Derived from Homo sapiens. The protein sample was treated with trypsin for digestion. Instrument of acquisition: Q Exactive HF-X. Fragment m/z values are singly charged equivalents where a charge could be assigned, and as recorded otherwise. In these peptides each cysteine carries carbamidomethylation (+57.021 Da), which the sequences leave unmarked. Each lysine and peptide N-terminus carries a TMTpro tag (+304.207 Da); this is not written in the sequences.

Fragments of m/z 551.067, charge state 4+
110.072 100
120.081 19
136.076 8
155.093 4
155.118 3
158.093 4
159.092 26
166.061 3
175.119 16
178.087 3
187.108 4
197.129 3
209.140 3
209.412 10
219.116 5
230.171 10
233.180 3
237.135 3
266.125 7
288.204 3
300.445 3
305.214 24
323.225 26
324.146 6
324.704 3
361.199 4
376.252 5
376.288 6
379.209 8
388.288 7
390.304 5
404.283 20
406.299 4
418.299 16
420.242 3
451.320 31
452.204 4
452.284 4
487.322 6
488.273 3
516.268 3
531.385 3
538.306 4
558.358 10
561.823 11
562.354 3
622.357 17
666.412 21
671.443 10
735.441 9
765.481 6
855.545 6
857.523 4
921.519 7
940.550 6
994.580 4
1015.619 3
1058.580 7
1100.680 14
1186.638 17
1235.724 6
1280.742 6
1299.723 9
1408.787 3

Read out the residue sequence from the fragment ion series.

The 4+ precursor at m/z 551.067 corresponds to a neutral mass of 2200.239 Da.

y series (read from the C-terminus; start 19.018, water plus a proton):
y1 451.320: +432.302 = K(+304.21)
y3 666.412: +215.092 = tentatively N + T, or Q + S, order unknown
y4 765.481: +99.069 = V
y6 1015.619: +250.138 = tentatively H + L/I, order unknown
y8 1280.742: +265.123 = tentatively H + Q, order unknown
Beyond the last y ion, up to the whole peptide (MH+): 920.50 = residues not identified by this step

b-ion ladder, read starting at the N-terminus, from a single proton (1.007):
b1 404.283: +403.276 = V with the terminal +304.21
b3 622.357: +218.074 = tentatively A + M(+15.99), or M + S, order unknown
b4 735.441: +113.084 = L/I
b5 921.519: +186.078 = W
b6 1058.580: +137.061 = H
b7 1186.638: +128.058 = Q
b8 1299.723: +113.085 = L/I

The complement of y 765.481 lies 137.05 from b 1299.723: H

Sequence with mass gaps: V[gap 218.074]LWHQLHV[gap 215.092]K. I and L are not distinguished.

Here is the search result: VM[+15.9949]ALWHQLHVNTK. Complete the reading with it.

- M[+15.9949]A: calculated 218.073, observed 218.074
- NT: calculated 215.091, observed 215.092
Its calculated mass is 2200.244 Da, and the precursor gives 2200.239.

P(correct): 0.99
Peak assignments: 451.320 [y1] | 666.412 [y3] | 765.481 [y4] | 1015.619 [y6] | 1280.742 [y8] | 404.283 [b1] | 622.357 [b3] | 735.441 [b4] | 921.519 [b5] | 1058.580 [b6] | 1186.638 [b7] | 1299.723 [b8] | 324.704 [y3-H2O^2] | 487.322 [b2-CH4SO] | 558.358 [b3-CH4SO] | 671.443 [b4-CH4SO] | 857.523 [b5-CH4SO] | 994.580 [b6-CH4SO] | 1235.724 [b8-CH4SO] | 376.288 [a1] | 209.140 [int. HV-CO] | 237.135 [int. HV] | 266.125 [int. HQ] | 324.146 [int. WH] | 379.209 [int. HQL] | 452.204 [int. WHQ] | 516.268 [int. HQLH] | 110.072 [imm H] | 159.092 [imm W] | 305.214 [cleaved tag]